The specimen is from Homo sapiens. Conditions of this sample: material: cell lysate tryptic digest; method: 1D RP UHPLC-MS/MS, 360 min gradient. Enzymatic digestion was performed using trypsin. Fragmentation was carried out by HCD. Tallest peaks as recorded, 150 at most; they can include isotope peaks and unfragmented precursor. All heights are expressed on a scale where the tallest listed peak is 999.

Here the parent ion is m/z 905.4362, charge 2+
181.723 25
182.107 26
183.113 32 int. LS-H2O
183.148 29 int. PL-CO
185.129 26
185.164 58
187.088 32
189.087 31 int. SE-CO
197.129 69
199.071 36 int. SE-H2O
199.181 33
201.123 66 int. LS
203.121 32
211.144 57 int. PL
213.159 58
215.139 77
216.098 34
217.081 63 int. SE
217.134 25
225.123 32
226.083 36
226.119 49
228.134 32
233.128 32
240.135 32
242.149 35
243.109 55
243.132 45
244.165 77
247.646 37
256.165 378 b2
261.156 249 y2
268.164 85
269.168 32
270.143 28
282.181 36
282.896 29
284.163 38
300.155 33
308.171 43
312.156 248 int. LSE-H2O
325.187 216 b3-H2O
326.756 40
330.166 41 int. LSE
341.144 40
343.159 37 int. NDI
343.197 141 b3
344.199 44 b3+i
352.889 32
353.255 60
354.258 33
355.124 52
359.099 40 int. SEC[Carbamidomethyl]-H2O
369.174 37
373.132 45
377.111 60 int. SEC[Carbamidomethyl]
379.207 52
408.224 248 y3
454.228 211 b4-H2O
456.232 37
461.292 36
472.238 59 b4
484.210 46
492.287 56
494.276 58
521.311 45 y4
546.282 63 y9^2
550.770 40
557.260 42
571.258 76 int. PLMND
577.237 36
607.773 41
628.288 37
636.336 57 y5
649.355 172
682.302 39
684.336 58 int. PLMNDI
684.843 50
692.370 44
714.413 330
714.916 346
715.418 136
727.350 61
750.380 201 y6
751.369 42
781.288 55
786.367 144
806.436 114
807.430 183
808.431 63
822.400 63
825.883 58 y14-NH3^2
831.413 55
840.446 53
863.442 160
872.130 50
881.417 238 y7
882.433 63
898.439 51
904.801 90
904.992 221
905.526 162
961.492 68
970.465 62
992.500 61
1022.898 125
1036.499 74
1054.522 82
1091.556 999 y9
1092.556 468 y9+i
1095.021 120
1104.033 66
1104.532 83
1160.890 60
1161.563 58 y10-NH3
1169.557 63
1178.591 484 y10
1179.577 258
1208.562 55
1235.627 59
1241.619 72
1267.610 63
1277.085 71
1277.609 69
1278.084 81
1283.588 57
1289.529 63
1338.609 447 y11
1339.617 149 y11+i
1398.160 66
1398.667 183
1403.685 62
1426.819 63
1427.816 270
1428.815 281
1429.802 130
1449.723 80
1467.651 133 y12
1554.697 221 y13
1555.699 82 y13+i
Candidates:
1) [Carbamyl]-VLSEC[Carbamidomethyl]SPLMNDIFNK (0.99)
PTMs: carbamylation on the N-terminus and carbamidomethylation on C5 | Chemical formula: C77H124N20O26S2 | Precursor error: +7.8 ppm | Intensity explained: 44% | Bond coverage: 11 of 14